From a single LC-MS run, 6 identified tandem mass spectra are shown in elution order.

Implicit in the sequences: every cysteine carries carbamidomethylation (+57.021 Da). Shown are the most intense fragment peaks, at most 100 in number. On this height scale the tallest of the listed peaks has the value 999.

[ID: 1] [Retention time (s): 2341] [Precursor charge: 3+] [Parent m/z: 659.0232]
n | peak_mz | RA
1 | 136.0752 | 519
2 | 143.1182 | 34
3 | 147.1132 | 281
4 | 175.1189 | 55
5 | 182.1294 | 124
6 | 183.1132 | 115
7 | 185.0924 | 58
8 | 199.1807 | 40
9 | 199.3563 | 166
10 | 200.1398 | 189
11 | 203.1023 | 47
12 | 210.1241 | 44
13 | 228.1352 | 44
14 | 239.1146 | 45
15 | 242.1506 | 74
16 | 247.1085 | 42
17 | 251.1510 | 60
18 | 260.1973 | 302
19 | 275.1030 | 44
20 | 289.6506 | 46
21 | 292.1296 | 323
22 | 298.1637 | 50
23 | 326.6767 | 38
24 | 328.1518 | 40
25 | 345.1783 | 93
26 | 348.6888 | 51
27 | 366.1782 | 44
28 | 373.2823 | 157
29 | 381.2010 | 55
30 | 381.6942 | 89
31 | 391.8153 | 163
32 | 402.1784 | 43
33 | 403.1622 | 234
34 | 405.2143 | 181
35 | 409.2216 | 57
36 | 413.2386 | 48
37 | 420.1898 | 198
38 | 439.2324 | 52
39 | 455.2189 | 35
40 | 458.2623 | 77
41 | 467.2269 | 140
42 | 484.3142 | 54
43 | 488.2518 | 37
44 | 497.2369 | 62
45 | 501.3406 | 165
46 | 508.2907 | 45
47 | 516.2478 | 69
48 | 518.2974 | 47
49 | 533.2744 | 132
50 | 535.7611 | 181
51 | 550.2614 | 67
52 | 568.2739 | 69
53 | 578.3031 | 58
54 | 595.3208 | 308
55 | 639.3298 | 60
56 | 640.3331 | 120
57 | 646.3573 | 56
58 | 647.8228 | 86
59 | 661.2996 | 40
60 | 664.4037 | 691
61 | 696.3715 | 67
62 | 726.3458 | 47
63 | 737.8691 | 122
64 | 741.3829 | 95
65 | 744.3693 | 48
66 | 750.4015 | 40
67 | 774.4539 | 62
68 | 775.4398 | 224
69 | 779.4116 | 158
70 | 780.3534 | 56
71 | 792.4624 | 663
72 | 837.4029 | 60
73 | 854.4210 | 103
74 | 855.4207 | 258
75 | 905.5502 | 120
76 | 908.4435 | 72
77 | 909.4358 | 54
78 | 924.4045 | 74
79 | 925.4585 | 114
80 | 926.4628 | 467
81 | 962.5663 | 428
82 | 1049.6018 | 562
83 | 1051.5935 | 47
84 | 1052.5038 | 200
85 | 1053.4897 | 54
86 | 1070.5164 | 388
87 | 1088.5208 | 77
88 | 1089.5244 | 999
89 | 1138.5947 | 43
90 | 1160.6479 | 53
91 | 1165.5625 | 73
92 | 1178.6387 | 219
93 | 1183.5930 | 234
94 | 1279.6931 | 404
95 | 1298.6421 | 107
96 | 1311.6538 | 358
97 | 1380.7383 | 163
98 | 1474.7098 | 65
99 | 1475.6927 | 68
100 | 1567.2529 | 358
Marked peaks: y1 +K 147.1132 | y2 +I 260.1973 | y3 +I 373.2823 | y4 +Q 501.3406 | y5 +Y 664.4037 | y6 +Q 792.4624 | y7 +L 905.5502 | y8 +G 962.5663 | y9 +S 1049.6018 | y10 +E 1178.6387 | y11 +T 1279.6931 | y12 +T 1380.7383 | b3 +KTD 345.1783 | b4 +I 458.2623 | b5 +H 595.3208 | b5^2 298.1637 | b6 +T 696.3715 | b6^2 348.6888 | b8 +TE 926.4628 | b10 +SG 1070.5164 | b10^2 535.7611 | b11 +L 1183.5930 | b12 +Q 1311.6538 | b13 +Y 1474.7098 | b13^2 737.8691 | y4-NH3 484.3142 | y6-NH3 775.4398 | y13-H2O^2 750.4015 | b3-NH3 328.1518 | b5-NH3^2 289.6506 | b7-H2O 779.4116 | b8-H2O 908.4435 | b8-NH3 909.4358 | b8-NH3^2 455.2189 | b10-H2O 1052.5038 | b10-NH3 1053.4897 | b12-NH3^2 647.8228 | int TT-H2O 185.0924 | int TT 203.1023 | int HT 239.1146 | int LQ 242.1506 | int IH 251.1510 | int QY 292.1296 | int DIH 366.1782 | int LQY 405.2143 | int QYQ 420.1898 | int TDIH 467.2269 | int YQII 518.2974 | int LQYQ 533.2744 | imm Y 136.0752
Top hit: KTDIHTTESGLQYQIIK (confidence 99%)
Mods: none; Order taken from the database: K1-D3

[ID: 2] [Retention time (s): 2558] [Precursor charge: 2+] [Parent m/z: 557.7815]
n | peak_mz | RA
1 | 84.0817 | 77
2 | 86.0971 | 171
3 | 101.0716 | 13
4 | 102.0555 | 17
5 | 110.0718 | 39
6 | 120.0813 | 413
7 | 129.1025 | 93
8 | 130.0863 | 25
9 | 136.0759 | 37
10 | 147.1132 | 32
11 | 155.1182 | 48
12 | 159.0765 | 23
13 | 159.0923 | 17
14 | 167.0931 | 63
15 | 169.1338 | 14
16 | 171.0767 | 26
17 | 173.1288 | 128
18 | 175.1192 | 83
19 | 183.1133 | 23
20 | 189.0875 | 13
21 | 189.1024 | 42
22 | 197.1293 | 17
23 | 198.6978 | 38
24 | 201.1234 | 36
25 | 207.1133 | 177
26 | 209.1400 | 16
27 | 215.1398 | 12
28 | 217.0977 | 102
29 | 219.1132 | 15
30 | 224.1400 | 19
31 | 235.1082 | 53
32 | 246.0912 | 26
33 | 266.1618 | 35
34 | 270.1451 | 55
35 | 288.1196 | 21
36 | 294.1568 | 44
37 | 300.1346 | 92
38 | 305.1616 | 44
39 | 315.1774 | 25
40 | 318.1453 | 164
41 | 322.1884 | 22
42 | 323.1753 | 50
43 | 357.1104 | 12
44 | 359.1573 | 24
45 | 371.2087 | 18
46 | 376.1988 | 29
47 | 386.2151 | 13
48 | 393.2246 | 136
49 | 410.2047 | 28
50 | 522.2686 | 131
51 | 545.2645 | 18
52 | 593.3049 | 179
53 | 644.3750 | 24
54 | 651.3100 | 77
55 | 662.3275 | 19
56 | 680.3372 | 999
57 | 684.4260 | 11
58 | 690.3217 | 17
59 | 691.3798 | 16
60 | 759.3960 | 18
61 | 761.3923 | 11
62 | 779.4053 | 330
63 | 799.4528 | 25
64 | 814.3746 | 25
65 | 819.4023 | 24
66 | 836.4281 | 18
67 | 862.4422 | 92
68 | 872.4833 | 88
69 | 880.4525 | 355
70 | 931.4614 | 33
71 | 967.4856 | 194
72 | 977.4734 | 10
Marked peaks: y1 +R 175.1192 | y2 +F 322.1884 | y3 +A 393.2246 | y4 +E 522.2686 | y5 +A 593.3049 | y6 +S 680.3372 | y7 +V 779.4053 | y8 +T 880.4525 | y9 +S 967.4856 | b2 +FS 235.1082 | y2-NH3 305.1616 | y3-NH3 376.1988 | y6-H2O 662.3275 | y7-H2O 761.3923 | y8-H2O 862.4422 | b2-H2O 217.0977 | b3-H2O 318.1453 | a2 207.1133 | int SA 159.0765 | int ST-H2O 171.0767 | int TV-CO 173.1288 | int TV-H2O 183.1133 | int ST 189.0875 | int TV 201.1234 | int AF 219.1132 | int SAE 288.1196 | int SAEA 359.1573 | imm E 102.0555 | imm F 120.0813
Top hit: FSTVSAEAFR (confidence 99%)
Mods: none; Order taken from the database: none

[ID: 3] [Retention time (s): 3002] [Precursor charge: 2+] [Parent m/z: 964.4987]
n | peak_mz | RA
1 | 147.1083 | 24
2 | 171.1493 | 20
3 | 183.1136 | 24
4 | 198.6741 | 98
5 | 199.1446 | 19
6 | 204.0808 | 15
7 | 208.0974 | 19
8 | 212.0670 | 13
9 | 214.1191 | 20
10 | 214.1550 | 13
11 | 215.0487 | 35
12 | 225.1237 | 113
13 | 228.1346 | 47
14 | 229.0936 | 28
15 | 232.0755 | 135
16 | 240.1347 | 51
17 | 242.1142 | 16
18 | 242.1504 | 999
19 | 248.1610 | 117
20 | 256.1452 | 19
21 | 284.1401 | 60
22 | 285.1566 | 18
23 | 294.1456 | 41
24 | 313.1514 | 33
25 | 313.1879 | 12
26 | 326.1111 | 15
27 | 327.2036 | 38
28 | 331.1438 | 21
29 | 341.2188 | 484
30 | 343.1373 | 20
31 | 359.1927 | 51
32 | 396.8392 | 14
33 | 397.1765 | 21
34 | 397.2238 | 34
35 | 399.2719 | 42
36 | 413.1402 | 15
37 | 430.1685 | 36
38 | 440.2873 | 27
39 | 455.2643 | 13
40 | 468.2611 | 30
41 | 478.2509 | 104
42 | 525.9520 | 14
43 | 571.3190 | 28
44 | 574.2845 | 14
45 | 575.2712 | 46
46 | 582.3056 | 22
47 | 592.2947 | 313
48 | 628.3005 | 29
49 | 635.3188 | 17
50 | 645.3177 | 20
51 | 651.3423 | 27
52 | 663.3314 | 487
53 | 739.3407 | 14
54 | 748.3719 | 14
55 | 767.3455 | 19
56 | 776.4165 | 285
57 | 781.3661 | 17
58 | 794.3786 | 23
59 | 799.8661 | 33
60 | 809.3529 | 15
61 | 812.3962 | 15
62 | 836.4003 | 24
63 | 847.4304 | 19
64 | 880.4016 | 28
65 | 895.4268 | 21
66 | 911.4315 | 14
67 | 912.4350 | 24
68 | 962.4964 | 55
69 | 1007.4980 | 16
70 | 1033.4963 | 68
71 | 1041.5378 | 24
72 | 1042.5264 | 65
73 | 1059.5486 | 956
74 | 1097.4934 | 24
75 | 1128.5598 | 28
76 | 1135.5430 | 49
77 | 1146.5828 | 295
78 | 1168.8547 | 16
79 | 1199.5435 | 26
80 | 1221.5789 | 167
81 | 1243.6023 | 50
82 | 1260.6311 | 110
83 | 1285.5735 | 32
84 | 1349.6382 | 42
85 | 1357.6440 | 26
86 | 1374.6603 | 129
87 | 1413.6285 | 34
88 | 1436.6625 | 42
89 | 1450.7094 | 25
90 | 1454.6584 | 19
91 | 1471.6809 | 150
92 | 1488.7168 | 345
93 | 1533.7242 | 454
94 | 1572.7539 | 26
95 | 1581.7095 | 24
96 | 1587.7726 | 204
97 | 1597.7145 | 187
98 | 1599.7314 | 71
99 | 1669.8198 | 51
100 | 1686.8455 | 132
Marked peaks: y2 +TK 248.1610 | y4 +TE 478.2509 | y5 +N 592.2947 | y6 +A 663.3314 | y7 +L 776.4165 | y8 +W 962.4964 | y9 +P 1059.5486 | y10 +S 1146.5828 | y11 +N 1260.6311 | y12 +N 1374.6603 | y13 +N 1488.7168 | y14 +V 1587.7726 | y15 +V 1686.8455 | b2 +IQ 242.1504 | b3 +V 341.2188 | b4 +V 440.2873 | y3-H2O 359.1927 | y5-H2O 574.2845 | y5-NH3 575.2712 | y6-H2O 645.3177 | y9-H2O 1041.5378 | y9-NH3 1042.5264 | y10-H2O 1128.5598 | y11-NH3 1243.6023 | y12-NH3 1357.6440 | y13-NH3 1471.6809 | y15-NH3 1669.8198 | b2-NH3 225.1237 | b6-NH3 651.3423 | a2 214.1550 | int VV-CO 171.1493 | int VV 199.1446 | int VN 214.1191 | int QV 228.1346 | int NN 229.0936 | int PW-CO 256.1452 | int PW 284.1401 | int VVN 313.1879 | int QVV 327.2036 | int NNN 343.1373 | int PWL 397.2238 | int NNNS 430.1685 | int PWLA 468.2611 | int PWLAN 582.3056
Top hit: IQVVNNNSPWLANTETK (confidence 99%)
Mods: none; Order taken from the database: I1-Q2, T14-E15, T16-K17
Probably mixed in: ACVPSGASTGEFEALEM(ox)R, charge 2, m/z 964.43; its peaks: b2 232.0755 | b3 331.1438 | y5 635.3188 | y7 911.4315 | y9 1097.4934 | y11 1285.5735 | y13 1413.6285 | y15 1597.7145

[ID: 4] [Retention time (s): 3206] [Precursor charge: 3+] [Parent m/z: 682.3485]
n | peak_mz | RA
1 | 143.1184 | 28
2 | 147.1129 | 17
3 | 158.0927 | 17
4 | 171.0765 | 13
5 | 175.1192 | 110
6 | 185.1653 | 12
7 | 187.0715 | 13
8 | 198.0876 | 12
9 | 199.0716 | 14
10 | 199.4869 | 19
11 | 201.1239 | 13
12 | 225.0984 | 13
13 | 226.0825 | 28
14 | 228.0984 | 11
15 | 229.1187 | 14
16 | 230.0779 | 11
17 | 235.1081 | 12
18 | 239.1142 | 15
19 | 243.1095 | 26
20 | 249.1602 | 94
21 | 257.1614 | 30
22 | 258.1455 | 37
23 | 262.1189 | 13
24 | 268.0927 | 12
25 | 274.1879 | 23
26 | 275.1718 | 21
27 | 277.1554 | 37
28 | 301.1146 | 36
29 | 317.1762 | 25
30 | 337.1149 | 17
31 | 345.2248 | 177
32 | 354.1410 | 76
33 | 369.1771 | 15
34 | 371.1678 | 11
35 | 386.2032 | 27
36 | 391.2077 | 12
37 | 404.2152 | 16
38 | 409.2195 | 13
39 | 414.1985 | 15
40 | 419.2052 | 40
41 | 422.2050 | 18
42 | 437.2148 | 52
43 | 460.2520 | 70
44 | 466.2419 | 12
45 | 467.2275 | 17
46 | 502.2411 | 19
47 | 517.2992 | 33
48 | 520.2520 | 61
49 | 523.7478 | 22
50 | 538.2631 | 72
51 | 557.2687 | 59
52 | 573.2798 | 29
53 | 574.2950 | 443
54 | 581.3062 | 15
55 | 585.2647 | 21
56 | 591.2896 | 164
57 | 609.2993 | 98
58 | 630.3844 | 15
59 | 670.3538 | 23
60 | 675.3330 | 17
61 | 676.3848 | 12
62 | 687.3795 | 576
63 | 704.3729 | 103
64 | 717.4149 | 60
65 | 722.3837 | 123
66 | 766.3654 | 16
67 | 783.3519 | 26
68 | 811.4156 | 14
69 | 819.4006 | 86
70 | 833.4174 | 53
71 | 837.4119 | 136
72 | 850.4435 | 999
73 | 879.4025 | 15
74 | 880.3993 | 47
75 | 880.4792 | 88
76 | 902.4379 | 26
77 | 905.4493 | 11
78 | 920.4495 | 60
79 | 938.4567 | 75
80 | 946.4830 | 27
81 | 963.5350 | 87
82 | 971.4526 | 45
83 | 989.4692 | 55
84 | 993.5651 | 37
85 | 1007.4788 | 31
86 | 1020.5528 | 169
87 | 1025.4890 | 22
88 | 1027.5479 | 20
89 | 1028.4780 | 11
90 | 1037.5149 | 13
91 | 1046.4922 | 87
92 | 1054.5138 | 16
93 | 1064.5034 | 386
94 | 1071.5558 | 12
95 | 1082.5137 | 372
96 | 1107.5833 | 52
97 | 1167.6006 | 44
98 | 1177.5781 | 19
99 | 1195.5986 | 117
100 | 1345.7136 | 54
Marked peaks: y1 +R 175.1192 | y2 +V 274.1879 | y3 +A 345.2248 | y4 +D 460.2520 | y5 +N 574.2950 | y6 +L 687.3795 | y7 +Y 850.4435 | y8 +I 963.5350 | y9 +G 1020.5528 | y10 +S 1107.5833 | b2 +EG 187.0715 | b4 +IH 437.2148 | b5 +T 538.2631 | b6 +A 609.2993 | b7 +I 722.3837 | b8 +D 837.4119 | b8^2 419.2052 | b9 +T 938.4567 | b10 +S 1025.4890 | b11 +G 1082.5137 | b12 +I 1195.5986 | y1-NH3 158.0927 | y2-NH3 257.1614 | y5-NH3 557.2687 | y6-NH3 670.3538 | y7-NH3 833.4174 | b5-H2O 520.2520 | b6-H2O 591.2896 | b7-H2O 704.3729 | b8-H2O 819.4006 | b9-H2O 920.4495 | b10-H2O 1007.4788 | b11-H2O 1064.5034 | b12-H2O 1177.5781 | a4 409.2195 | a6 581.3062 | a11 1054.5138 | a12 1167.6006 | int ID-CO 201.1239 | int ID 229.1187 | int ND 230.0779 | int HT 239.1142 | int IY-CO 249.1602 | int SGI 258.1455 | int IY 277.1554 | int NDA 301.1146 | int LNDA 414.1985
Top hit: EGIHTAIDTSGIYLNDAVR (confidence 99%)
Mods: none; Order taken from the database: E1-G2, I3-H4
Probably mixed in: QNQLYSILEQK, charge 2, m/z 682.37; its peaks: y1 147.1129 | b2 243.1095 | y2 275.1718 | b3 371.1678 | y3 404.2152 | y4 517.2992 | y5 630.3844 | y6 717.4149 | y7 880.4792 | y8 993.5651

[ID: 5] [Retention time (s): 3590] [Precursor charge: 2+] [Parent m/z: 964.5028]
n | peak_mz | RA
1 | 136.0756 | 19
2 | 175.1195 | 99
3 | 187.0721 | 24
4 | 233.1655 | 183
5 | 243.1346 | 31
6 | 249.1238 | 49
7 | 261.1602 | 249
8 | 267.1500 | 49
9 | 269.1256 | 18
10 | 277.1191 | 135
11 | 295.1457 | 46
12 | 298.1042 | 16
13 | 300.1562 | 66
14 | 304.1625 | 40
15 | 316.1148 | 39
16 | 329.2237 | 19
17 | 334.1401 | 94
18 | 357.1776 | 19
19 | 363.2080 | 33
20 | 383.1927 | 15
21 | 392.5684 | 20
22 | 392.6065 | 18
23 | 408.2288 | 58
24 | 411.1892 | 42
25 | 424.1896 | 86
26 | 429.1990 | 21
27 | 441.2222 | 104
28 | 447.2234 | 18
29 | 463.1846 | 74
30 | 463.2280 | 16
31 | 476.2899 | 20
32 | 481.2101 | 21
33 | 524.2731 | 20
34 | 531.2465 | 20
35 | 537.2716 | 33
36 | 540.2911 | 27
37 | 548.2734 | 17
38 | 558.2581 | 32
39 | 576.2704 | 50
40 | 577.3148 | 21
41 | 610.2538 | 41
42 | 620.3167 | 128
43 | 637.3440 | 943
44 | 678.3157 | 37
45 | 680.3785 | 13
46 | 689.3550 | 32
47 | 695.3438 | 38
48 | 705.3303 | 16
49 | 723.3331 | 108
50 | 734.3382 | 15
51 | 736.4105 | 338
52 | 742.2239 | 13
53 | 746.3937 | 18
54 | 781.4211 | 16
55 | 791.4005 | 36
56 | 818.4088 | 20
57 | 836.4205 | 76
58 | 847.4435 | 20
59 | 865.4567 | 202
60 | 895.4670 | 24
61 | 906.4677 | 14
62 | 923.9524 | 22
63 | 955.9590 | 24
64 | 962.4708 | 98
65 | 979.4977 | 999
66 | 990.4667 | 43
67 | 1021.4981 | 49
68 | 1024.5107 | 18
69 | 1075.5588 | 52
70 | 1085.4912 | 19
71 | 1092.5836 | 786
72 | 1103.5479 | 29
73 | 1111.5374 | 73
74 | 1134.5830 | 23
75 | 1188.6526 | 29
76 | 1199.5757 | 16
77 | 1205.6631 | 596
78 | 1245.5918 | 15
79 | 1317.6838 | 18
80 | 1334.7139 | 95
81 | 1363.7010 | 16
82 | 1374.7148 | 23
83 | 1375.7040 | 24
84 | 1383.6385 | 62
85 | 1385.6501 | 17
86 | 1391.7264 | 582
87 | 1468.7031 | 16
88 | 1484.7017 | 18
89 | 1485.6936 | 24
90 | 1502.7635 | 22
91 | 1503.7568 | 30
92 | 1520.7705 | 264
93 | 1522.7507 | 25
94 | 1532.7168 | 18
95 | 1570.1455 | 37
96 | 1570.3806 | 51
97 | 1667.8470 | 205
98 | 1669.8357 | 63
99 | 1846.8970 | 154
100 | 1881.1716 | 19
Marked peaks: y1 +R 175.1195 | y2 +E 304.1625 | y3 +H 441.2222 | y4 +V 540.2911 | y5 +P 637.3440 | y6 +V 736.4105 | y7 +E 865.4567 | y8 +N 979.4977 | y9 +I 1092.5836 | y10 +L 1205.6631 | y11 +E 1334.7139 | y12 +G 1391.7264 | y13 +E 1520.7705 | y14 +F 1667.8470 | b2 +IF 261.1602 | b3 +F 408.2288 | b4 +E 537.2716 | b6 +GE 723.3331 | b7 +L 836.4205 | y3-NH3 424.1896 | y5-NH3 620.3167 | y7-H2O 847.4435 | y8-NH3 962.4708 | y9-NH3 1075.5588 | y11-NH3 1317.6838 | y12-NH3 1374.7148 | y13-H2O 1502.7635 | y13-NH3 1503.7568 | b6-H2O 705.3303 | b7-H2O 818.4088 | a2 233.1655 | a6 695.3438 | int EG 187.0721 | int EL 243.1346 | int FE-CO 249.1238 | int FF-CO 267.1500 | int FE 277.1191 | int FF 295.1457 | int EGE-H2O 298.1042 | int GEL 300.1562 | int EGE 316.1148 | int FEG 334.1401 | int INE 357.1776 | int EGEL 429.1990 | int FEGE 463.1846 | int PVHE 463.2280 | int FFEG 481.2101
Top hit: IFFEGELINEVPVHER (confidence 99%)
Mods: none; Order taken from the database: I1-F2

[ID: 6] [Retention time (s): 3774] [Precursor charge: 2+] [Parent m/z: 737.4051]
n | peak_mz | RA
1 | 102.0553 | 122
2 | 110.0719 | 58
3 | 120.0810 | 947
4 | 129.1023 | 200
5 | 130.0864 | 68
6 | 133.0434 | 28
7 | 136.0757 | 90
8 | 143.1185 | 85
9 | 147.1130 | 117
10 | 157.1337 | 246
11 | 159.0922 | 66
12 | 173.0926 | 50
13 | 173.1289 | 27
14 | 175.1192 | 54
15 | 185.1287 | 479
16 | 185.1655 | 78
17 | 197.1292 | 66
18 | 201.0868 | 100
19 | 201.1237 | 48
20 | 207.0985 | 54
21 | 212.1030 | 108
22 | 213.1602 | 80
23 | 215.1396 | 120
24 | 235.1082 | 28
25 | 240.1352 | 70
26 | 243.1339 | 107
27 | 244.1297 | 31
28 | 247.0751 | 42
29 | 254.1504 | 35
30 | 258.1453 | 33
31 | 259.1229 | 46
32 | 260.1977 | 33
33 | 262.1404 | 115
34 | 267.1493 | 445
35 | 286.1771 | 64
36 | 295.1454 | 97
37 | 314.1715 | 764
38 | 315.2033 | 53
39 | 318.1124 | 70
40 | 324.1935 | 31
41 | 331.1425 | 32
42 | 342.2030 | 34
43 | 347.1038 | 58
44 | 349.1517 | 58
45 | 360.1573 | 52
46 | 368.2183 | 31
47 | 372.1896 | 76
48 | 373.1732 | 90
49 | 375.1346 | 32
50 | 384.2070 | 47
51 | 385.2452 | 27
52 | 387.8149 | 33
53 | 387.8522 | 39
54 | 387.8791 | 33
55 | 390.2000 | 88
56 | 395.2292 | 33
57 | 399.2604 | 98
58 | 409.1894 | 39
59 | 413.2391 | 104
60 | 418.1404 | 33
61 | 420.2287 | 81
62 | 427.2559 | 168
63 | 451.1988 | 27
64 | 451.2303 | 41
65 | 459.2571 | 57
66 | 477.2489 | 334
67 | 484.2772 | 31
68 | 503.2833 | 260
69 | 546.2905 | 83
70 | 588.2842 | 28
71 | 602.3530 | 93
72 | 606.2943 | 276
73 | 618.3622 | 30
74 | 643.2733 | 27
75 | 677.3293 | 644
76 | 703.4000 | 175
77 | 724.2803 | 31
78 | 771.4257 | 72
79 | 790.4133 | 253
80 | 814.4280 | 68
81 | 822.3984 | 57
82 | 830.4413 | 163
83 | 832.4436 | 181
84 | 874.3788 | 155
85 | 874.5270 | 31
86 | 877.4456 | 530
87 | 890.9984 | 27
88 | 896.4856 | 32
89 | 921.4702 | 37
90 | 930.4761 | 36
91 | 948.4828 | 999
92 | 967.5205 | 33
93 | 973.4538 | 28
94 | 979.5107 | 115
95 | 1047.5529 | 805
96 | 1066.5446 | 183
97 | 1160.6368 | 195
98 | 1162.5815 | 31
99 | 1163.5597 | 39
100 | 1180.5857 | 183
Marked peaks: y1 +K 147.1130 | y2 +L 260.1977 | y3 +C 420.2287 | y4 +G 477.2489 | y5 +E 606.2943 | y6 +A 677.3293 | y7 +I 790.4133 | y8 +S 877.4456 | y9 +A 948.4828 | y10 +V 1047.5529 | y11 +I 1160.6368 | b2 +LA 185.1287 | b3 +E 314.1715 | b4 +I 427.2559 | y1-H2O 129.1023 | y1-NH3 130.0864 | y5-H2O 588.2842 | y9-H2O 930.4761 | a2 157.1337 | a3 286.1771 | a4 399.2604 | int AE-CO 173.0926 | int SI-CO 173.1289 | int IV-CO 185.1655 | int AE 201.0868 | int SI 201.1237 | int IV 213.1602 | int EI-CO 215.1396 | int VAS-H2O 240.1352 | int EI 243.1339 | int VAS 258.1453 | int EIV-H2O 324.1935 | int GCL 331.1425 | int EIV 342.2030 | int EGC 347.1038 | int AEIV 413.2391 | int AEGC 418.1404 | imm E 102.0553 | imm C(cam) 133.0434
Top hit: LAEIVASIAEGCLK (confidence 99%)
Mods: only the fixed ones; Order taken from the database: L1-A2
Probably mixed in: FFNSFETVLQDK, charge 2, m/z 737.87; its peaks: y2 262.1404 | b2 295.1454 | y3 390.2000 | b3 409.1894 | y4 503.2833 | y5 602.3530 | y6 703.4000 | y7 832.4436 | y8 979.5107 | y9 1066.5446 | y10 1180.5857

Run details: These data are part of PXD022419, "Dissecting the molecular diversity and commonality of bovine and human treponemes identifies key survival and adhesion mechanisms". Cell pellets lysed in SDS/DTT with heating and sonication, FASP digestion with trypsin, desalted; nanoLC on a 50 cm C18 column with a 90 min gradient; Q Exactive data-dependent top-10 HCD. The sample: organism: Treponema phagedenis; material: cell pellet. Proteolysis: trypsin. MS/MS acquired on Q Exactive.